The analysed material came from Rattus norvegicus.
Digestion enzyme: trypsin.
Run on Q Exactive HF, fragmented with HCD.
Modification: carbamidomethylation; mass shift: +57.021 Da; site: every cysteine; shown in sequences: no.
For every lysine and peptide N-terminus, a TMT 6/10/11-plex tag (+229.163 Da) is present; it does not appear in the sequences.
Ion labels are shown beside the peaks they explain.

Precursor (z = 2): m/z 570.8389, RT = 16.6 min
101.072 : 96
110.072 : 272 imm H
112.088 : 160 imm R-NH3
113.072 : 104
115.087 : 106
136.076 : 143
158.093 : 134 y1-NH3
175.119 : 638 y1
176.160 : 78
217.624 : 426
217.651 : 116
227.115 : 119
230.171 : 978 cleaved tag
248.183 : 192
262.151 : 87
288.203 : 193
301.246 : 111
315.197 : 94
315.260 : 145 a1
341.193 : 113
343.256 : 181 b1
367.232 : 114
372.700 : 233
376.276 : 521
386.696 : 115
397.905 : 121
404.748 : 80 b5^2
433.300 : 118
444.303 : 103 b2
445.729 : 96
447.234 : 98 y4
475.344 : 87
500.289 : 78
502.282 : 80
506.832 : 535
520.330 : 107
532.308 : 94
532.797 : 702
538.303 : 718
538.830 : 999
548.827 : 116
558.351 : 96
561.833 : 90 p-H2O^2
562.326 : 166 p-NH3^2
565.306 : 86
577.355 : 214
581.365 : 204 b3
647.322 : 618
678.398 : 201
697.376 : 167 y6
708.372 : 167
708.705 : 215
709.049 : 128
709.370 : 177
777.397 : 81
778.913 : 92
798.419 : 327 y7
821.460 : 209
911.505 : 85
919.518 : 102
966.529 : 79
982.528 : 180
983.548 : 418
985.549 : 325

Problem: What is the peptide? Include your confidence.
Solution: LTHINTGR (near certain)

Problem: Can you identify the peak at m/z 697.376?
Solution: m/z: 697.376 | Ion: y6 | Description: the last 6 residues (HINTGR), charge 1+

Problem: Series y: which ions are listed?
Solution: y1, y4, y6 and y7.